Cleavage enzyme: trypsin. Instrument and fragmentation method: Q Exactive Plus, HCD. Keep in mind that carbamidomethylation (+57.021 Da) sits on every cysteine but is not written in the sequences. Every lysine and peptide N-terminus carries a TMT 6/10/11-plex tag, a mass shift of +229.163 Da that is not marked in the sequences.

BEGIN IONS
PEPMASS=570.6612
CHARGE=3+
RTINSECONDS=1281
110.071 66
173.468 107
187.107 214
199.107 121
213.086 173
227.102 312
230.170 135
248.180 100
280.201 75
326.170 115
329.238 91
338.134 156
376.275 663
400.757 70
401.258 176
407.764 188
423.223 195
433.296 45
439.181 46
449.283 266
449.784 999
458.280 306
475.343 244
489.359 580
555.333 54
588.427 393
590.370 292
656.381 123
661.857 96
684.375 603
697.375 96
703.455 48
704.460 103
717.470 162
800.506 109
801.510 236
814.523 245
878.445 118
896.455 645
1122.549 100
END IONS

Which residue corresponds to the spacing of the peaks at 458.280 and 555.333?
Between the peaks lies a gap of 97.053, matching proline (P), for which the residue mass is 97.053.

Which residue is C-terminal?
Lysine (K).

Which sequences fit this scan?
  VEPEPDPEVLK 99%

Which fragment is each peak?
ion	m/z
internal EP-CO	199.107
internal PD	213.086
internal EP	227.102
tag ion	230.170
internal PEV	326.170
b1	329.238
y1	376.275
y5++	407.764
internal PEPD	439.181
b2	458.280
y2	489.359
b3	555.333
y3	588.427
a4	656.381
b4	684.375
y4	717.470
y5	814.523
b6-H2O	878.445
b6	896.455
b8	1122.549

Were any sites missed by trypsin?
None.

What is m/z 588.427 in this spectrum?
mz=588.427; ion=y3; description=the last 3 residues (VLK), charge 1+